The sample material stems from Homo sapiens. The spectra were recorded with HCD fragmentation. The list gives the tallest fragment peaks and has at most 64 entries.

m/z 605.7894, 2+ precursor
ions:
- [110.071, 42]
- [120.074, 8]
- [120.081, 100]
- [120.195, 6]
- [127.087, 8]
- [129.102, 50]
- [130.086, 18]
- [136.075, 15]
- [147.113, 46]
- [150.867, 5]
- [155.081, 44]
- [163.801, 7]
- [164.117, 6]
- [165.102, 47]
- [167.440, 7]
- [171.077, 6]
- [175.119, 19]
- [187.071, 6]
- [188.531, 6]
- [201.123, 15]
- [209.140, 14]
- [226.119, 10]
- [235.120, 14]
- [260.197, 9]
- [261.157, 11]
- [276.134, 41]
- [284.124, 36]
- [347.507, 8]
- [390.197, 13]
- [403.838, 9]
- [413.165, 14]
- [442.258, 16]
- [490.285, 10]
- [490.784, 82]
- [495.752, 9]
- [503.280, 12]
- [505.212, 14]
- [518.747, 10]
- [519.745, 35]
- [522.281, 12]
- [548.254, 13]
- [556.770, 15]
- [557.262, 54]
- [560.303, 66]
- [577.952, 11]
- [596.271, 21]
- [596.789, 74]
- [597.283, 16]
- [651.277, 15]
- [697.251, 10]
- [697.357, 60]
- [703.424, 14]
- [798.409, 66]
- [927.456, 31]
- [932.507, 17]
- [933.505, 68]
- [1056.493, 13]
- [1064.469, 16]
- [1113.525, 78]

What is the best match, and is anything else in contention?
PGEETHGLGGEK
Posterior probability: 99%
Other possibilities: n/a

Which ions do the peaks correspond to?
* 110.071 = immonium H
* 127.087 = a(2)
* 129.102 = y(1)-H2O
* 130.086 = y(1)-NH3
* 147.113 = y(1)
* 155.081 = b(2)
* 187.071 = internal-GE
* 284.124 = b(3)
* 390.197 = y(4)
* 413.165 = b(4)
* 503.280 = y(5)
* 519.745 = y(10)-H2O(2+)
* 548.254 = y(11)-H2O(2+)
* 557.262 = y(11)(2+)
* 560.303 = y(6)
* 596.789 = precursor-H2O(2+)
* 597.283 = precursor-NH3(2+)
* 651.277 = b(6)
* 697.357 = y(7)
* 798.409 = y(8)
* 927.456 = y(9)
* 1056.493 = y(10)
* 1064.469 = b(11)
* 1113.525 = y(11)

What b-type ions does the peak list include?
b2, b3, b4, b6 and b11.